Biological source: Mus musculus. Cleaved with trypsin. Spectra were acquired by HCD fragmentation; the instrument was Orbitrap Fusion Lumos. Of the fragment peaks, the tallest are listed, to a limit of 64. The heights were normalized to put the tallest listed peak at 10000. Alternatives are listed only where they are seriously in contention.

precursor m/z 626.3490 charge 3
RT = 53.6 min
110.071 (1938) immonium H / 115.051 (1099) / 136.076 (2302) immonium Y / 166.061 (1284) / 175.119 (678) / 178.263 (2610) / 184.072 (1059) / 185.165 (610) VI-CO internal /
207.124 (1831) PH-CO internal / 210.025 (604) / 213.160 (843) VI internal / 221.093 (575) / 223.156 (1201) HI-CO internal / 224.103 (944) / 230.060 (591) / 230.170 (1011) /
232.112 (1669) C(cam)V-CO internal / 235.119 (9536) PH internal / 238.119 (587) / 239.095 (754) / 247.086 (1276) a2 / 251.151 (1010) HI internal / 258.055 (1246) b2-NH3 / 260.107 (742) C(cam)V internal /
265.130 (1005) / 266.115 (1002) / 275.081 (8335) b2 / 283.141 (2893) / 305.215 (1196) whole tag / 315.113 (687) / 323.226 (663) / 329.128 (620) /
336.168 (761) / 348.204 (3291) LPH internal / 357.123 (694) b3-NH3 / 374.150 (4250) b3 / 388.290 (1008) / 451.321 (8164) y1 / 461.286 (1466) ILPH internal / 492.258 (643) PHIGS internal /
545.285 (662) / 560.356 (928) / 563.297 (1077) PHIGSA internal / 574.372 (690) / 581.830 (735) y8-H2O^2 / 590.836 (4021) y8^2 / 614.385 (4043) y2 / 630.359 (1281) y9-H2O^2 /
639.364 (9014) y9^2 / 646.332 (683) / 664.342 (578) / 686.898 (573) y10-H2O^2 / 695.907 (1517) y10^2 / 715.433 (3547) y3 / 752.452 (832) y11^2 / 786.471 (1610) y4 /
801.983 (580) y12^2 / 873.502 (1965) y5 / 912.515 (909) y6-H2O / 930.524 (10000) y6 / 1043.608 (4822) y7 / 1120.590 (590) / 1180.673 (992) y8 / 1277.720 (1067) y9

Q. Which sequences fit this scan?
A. NC(cam)VILPHIGSATYK(tmtpro), 99%